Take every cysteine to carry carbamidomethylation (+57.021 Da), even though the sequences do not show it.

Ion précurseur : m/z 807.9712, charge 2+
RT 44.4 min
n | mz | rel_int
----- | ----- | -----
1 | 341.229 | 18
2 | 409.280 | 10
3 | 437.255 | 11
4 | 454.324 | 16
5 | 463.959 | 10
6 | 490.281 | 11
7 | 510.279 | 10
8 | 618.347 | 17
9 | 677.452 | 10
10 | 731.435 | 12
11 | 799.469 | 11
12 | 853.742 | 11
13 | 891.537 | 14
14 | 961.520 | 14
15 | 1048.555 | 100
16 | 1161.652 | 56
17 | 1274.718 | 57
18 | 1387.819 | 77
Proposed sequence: QVILLSETIQELTK
Confidence in the match: high, 99%
Mods: none
Molecular formula: C72H127N17O24
Monoisotopic mass: 1613.9240 Da
Error: +2.4 ppm
Matched intensity: 76%
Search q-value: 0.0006
Residues the ladder does not order: Q1-V2, E7-T8, E11-K14
Fragment matches:
1048.555	y9+
1387.819	y12+
1274.718	y11+
1161.652	y10+
618.347	y5+
961.520	y8+
731.435	y6+
799.469	prec-NH3++
490.281	y4+

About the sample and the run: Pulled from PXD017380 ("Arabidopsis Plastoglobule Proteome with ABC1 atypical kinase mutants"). organism=Arabidopsis thaliana. Recorded for this sample: strain: Col-0; time: 2.5 weeks growth; medium: soil, 16 hour photoperiod. The peptides come from proteins digested with trypsin. Acquisition instrument: Q Exactive.